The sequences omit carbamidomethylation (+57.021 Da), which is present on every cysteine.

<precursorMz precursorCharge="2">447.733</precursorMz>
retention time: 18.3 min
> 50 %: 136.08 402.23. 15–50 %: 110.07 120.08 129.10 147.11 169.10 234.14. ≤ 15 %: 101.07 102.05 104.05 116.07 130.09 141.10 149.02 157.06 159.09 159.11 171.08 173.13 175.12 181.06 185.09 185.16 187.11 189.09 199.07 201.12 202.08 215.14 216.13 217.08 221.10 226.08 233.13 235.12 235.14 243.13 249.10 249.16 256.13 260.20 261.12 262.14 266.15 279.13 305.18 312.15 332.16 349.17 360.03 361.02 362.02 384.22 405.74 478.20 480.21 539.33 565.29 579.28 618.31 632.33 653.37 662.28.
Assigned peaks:
y1	147.11
y2	234.14
y3	305.18
y4	402.23
y5	565.29
b2	217.08
y1-H2O	129.10
y1-NH3	130.09
y2-H2O	216.13
y4-H2O	384.22
b2-H2O	199.07
b3-H2O	312.15
a1	102.05
a2	189.09
int PA-CO	141.10
int PA	169.10
int SL-CO	173.13
int SL	201.12
int YP-CO	233.13
int PAS	256.13
int YP	261.12
int YPA	332.16
Y immonium	136.08
Call: ESLYPASK [confident, 99%]
Modifications: none | Chemical formula: C40H63N9O14 | Calculated monoisotopic mass: 893.4494 Da | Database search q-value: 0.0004 | Protein match: Uncharacterized protein LOC116292208 isoform X1 (LOC116292208, A0A6P8HRL9) | Precursor neutral mass: 893.451 Da

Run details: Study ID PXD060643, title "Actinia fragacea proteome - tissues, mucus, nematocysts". Material from Actinia fragacea was analysed. Proteome survey of the sea anemone Actinia fragacea, comparing the venomous nematocyst extract with four tissues (acrorhagi, tentacles, mesenteric filaments, column) and mucus secretion. Nematocysts were isolated from pooled tentacles of specimen batches, and tissues and mucus were dissected from three specimens, to catalogue toxins, antimicrobial peptides and other bioactive proteins. The protease used was trypsin. Measurements were performed with Q Exactive HF as the instrument.